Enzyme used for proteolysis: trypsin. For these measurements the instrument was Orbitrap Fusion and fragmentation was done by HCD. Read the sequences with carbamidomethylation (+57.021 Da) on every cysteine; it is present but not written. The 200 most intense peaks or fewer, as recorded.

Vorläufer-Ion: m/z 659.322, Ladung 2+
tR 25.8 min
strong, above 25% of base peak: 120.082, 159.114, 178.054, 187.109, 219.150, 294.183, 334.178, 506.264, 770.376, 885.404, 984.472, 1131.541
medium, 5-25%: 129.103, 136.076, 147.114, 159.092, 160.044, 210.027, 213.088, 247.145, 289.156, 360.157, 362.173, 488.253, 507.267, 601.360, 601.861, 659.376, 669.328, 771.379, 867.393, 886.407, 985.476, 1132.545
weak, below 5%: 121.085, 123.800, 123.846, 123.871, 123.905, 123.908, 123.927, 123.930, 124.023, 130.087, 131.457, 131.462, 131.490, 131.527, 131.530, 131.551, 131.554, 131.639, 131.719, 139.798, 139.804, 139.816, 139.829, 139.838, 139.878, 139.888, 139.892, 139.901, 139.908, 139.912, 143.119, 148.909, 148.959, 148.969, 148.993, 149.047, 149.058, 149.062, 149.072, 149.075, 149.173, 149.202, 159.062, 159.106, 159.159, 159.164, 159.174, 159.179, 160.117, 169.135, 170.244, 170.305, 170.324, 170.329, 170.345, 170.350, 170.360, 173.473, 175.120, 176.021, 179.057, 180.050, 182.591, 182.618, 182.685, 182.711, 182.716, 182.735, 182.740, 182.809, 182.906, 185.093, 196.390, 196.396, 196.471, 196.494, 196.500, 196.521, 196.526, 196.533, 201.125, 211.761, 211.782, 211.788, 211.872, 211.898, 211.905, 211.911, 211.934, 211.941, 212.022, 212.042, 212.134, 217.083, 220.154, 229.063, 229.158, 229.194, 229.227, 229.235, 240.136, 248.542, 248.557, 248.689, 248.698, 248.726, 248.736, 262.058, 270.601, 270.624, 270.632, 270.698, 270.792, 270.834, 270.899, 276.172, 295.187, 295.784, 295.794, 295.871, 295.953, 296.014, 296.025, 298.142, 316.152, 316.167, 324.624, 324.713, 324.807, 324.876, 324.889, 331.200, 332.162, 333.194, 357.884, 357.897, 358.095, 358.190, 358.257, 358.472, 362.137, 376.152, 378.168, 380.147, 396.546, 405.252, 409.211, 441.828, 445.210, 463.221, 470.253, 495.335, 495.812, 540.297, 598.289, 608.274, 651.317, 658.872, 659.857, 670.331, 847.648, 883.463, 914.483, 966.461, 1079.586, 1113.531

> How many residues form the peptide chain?
11 residues in total.

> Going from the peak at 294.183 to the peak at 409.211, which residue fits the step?
gap=115.028; residue=aspartate (D); residue mass=115.027

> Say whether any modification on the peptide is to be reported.
Modifications to report: none.

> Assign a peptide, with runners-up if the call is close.
1. SVFVDTYPDFK (secure, 99%)

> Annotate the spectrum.
147.114  y(1)
294.183  y(2)
409.211  y(3)
506.264  y(4)
669.328  y(5)
770.376  y(6)
885.404  y(7)
984.472  y(8)
1131.541  y(9)
187.109  b(2)
334.178  b(3)
129.103  y(1)-H2O
130.087  y(1)-NH3
276.172  y(2)-H2O
488.253  y(4)-H2O
651.317  y(5)-H2O
867.393  y(7)-H2O
966.461  y(8)-H2O
1113.531  y(9)-H2O
316.167  b(3)-H2O
159.114  a(2)
185.093  PD-CO internal
213.088  PD internal
217.083  DT internal
219.150  VF-CO internal
247.145  VF internal
298.142  VDT-H2O internal
316.152  VDT internal
360.157  PDF internal
362.137  DTY-H2O internal
362.173  FVD internal
376.152  YPD internal
380.147  DTY internal
463.221  FVDT internal
120.082  F immonium
136.076  Y immonium
121.085  F immonium M+1
220.154  VF-CO internal M+1
295.187  y(2) M+1
507.267  y(4) M+1
670.331  y(5) M+1
771.379  y(6) M+1
886.407  y(7) M+1
985.476  y(8) M+1
1132.545  y(9) M+1